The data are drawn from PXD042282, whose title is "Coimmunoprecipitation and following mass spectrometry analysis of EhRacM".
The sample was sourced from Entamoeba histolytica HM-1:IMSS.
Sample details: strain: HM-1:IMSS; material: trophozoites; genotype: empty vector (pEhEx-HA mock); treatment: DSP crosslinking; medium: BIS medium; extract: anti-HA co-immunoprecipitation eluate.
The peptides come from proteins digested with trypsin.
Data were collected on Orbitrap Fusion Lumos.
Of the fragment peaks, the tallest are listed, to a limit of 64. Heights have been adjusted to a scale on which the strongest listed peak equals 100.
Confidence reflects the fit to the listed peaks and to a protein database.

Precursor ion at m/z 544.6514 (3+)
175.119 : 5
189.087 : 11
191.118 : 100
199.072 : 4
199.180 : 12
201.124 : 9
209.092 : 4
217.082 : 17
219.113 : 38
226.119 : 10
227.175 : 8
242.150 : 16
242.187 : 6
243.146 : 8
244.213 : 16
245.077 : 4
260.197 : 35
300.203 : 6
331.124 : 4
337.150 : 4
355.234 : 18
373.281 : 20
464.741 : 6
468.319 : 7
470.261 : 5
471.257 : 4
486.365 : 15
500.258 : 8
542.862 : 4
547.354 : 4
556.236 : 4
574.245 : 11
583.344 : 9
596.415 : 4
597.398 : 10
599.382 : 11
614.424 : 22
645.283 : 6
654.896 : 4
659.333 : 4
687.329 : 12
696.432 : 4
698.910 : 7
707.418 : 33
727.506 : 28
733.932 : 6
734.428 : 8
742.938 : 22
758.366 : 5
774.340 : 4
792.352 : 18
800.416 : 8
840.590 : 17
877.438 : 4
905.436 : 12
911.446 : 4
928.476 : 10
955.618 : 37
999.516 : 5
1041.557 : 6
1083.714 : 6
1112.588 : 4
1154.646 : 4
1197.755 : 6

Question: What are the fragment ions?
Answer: a2 at 191.118, b2 at 219.113, y8 at 955.618, y2 at 260.197, y12++ at 707.418, y6 at 727.506, y13++ at 742.938, y5 at 614.424, y3 at 373.281, internal IIQ at 355.234, b7 at 792.352, internal SE at 217.082, y7 at 840.590, internal IQ at 242.150, y4 at 486.365, internal II-CO at 199.180, b8 at 905.436, y10++ at 599.382, internal SE-CO at 189.087, y5-NH3 at 597.398, internal NK at 243.146, internal II at 227.175, y13-H2O++ iso1 at 734.428, y12-NH3++ at 698.910, internal IIQL at 468.319, y9 at 1083.714, y13-H2O++ at 733.932, y2-H2O at 242.187, y10 at 1197.755, internal DIIQ at 470.261, y11-H2O++ at 654.896, internal NKDI at 471.257, a8 at 877.438, internal SEN at 331.124, internal SE-H2O at 199.072, b7-H2O at 774.340

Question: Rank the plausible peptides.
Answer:
* FASENKDIIQLLLK - 99%

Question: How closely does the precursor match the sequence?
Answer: Calculation gives m/z 544.6504, hence an error of +1.8 ppm.

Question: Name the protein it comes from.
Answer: Uncharacterized protein (EHI_096670, C4LWH9), residues 2709 to 2722.